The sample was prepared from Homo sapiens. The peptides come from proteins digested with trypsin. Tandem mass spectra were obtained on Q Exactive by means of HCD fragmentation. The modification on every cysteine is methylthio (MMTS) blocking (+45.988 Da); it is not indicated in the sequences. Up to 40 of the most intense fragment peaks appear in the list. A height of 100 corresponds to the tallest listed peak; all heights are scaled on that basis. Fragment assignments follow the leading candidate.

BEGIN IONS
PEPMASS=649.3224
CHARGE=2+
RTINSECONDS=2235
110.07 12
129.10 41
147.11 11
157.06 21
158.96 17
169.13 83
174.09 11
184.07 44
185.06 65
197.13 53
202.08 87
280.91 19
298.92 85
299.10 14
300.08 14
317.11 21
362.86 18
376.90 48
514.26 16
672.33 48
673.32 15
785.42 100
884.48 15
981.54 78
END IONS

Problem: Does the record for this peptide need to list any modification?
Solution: No, none to report.

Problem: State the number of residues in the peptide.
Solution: It has 12 residues.

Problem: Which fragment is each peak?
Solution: 147.11 (y1) | 514.26 (y4) | 672.33 (y6) | 785.42 (y7) | 884.48 (y8) | 981.54 (y9) | 202.08 (b2) | 317.11 (b3) | 129.10 (y1-H2O) | 184.07 (b2-H2O) | 185.06 (b2-NH3) | 299.10 (b3-H2O) | 300.08 (b3-NH3) | 174.09 (a2) | 169.13 (int. PV-CO) | 197.13 (int. PV) | 110.07 (immonium H)

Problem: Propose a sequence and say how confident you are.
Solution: NSDPVIGTHTEK
Conf.: high, 99%

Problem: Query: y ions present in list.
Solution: y1, y4, y6, y7, y8 and y9.

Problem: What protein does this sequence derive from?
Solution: SAM domain-containing protein SAMSN-1 (SAMSN1, Q9NSI8), residues 106 to 117.